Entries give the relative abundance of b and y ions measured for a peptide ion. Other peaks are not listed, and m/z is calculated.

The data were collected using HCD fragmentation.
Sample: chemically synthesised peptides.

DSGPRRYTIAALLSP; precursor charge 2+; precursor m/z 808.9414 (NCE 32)
116.071 10 y1
203.103 12 y2
559.291 3 b10(2+)
594.810 7 b11(2+)
651.352 17 b12(2+)
707.894 23 b13(2+)
751.410 100 b14(2+)
751.428 100 y14(2+)
1104.641 1 y10

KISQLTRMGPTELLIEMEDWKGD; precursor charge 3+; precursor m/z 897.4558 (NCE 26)
242.186 17 b2
319.161 42 y3
505.241 28 y4
620.267 11 y5
671.861 27 b12(2+)
728.403 56 b13(2+)
784.945 93 b14(2+)
841.487 73 b15(2+)
906.008 60 b16(2+)
971.529 15 b17(2+)
1036.050 18 b18(2+)
1093.563 100 b19(2+)
1122.477 23 y9
1186.603 36 b20(2+)
1225.091 50 y21(2+)

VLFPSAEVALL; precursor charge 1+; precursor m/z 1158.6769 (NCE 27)
213.160 10 b2
245.186 1 y2
316.223 1 y3
360.228 10 b3
415.292 1 y4
457.281 4 b4
544.334 8 y5
615.350 30 b6
744.393 85 b7
799.456 71 y8
843.461 69 b8
914.498 100 b9
946.524 25 y9
1027.582 33 b10

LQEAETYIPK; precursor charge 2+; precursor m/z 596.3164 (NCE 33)
147.113 16 y1
242.150 59 b2
244.166 100 y2
357.250 13 y3
371.193 11 b3
442.230 4 b4
520.313 3 y4
539.774 2 y9(2+)
621.361 9 y5
750.403 10 y6
821.440 21 y7
835.383 4 b7
950.483 41 y8
1078.542 4 y9

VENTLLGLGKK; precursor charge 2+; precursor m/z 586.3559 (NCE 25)
147.113 11 y1
229.118 59 b2
332.229 14 y3
343.161 14 b3
444.209 13 b4
445.313 3 y4
472.300 58 y9(2+)
502.335 38 y5
536.822 47 y10(2+)
557.293 13 b5
615.419 51 y6
670.377 8 b6
727.398 3 b7
728.503 33 y7
829.551 25 y8
840.483 3 b8
943.594 100 y9
1072.636 10 y10